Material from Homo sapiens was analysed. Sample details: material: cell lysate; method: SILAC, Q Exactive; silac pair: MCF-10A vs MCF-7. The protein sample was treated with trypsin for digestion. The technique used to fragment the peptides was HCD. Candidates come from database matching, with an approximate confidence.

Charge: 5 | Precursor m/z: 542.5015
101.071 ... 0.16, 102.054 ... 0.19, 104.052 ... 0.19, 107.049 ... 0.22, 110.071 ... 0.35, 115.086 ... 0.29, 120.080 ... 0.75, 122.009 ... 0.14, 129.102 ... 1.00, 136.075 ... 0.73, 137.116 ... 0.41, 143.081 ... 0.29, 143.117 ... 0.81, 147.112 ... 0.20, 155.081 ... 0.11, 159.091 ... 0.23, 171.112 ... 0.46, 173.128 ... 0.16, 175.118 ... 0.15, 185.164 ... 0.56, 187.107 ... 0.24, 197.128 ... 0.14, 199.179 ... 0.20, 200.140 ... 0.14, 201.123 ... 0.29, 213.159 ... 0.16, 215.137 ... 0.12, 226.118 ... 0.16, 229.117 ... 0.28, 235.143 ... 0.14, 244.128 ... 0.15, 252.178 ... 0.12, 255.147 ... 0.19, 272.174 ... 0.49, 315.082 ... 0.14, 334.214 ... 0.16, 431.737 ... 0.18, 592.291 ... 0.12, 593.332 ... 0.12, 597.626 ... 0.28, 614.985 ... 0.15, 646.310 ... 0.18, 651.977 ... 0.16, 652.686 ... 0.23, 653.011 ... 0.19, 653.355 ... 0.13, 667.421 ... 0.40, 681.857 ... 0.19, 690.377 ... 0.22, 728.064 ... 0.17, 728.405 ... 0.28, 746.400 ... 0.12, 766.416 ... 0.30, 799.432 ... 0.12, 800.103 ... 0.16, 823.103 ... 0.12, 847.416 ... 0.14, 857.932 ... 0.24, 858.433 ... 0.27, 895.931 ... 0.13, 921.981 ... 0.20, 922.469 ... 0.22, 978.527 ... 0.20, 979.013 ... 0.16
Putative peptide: VAAAVDLIIKSHQGLDRQELSFAAR (prob. 99%)
Molecular formula: C119H198N36O36 | Theoretical neutral mass: 2707.4769 Da | Error: -2.1 ppm | Matched intensity: 36% | Source protein: Fatty acid synthase (FASN, P49327) | Residues: 2397-2421 | Species: Homo sapiens | Precursor neutral mass: 2707.471 Da | Residues whose order the peaks leave open: V1-A2, S11-Q13, L15-A24
What each peak is: {"101.071": "imm. Q", "102.054": "imm. E", "110.071": "imm. H", "120.080": "imm. F", "143.117": "a2", "171.112": "b2", "175.118": "y1", "614.985": "y16^3+", "652.686": "y17^3+", "653.355": "y11^2+", "681.857": "y12^2+", "690.377": "y18^3+", "728.064": "y19^3+", "728.405": "y19^3+ 13C", "766.416": "y20^3+", "799.432": "y21^3+", "823.103": "y22^3+", "857.932": "y15^2+", "858.433": "y15^2+ 13C", "921.981": "y16^2+", "978.527": "y17^2+"}